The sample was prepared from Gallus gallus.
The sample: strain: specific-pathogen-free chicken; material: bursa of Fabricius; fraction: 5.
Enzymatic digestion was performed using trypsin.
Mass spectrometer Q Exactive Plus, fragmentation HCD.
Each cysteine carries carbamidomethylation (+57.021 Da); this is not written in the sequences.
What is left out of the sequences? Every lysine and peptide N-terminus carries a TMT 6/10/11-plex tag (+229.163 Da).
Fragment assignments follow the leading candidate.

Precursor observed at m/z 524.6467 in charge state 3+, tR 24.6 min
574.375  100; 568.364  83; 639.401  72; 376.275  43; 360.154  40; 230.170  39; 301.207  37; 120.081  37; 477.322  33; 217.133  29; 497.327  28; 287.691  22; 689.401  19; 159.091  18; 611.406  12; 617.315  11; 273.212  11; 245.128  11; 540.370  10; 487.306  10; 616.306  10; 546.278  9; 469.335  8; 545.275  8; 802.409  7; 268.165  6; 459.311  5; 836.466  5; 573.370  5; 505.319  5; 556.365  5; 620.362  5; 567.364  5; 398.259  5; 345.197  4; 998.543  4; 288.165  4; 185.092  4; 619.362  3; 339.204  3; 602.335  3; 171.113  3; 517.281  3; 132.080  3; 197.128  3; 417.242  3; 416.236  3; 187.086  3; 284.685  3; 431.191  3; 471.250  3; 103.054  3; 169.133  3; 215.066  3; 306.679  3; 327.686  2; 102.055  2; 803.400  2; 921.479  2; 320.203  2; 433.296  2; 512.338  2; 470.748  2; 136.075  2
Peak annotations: 376.275 -> y1 +K, 477.322 -> y2 +T, 574.375 -> y3 +P, 287.691 -> y3++, 689.401 -> y4 +D, 836.466 -> y5 +F, 301.207 -> b1 +A, 398.259 -> b2 +P, 497.327 -> b3 +V, 568.364 -> b4 +A, 639.401 -> b5 +A, 998.543 -> b8 +PFD, 459.311 -> y2-H2O, 556.365 -> y3-H2O, 273.212 -> a1, 469.335 -> a3, 540.370 -> a4, 611.406 -> a5, 169.133 -> int(PV-CO), 171.113 -> int(VA), 197.128 -> int(PV), 217.133 -> int(PF-CO), 245.128 -> int(PF), 268.165 -> int(PVA), 339.204 -> int(PVAA), 360.154 -> int(PFD), 431.191 -> int(APFD), 120.081 -> imm F, 230.170 -> whole tag
Suggested sequence: APVAAPFDPTK
ID confidence: near certain
Next best: none
Modifications: only the fixed ones; Intensity explained: 81%; Backbone bonds with an ion: 10 of 10; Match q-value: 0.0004; Source protein: Filamin (Q90WF1); Position in protein: 1136-1146; Taxon: Gallus gallus; Order taken from the database: none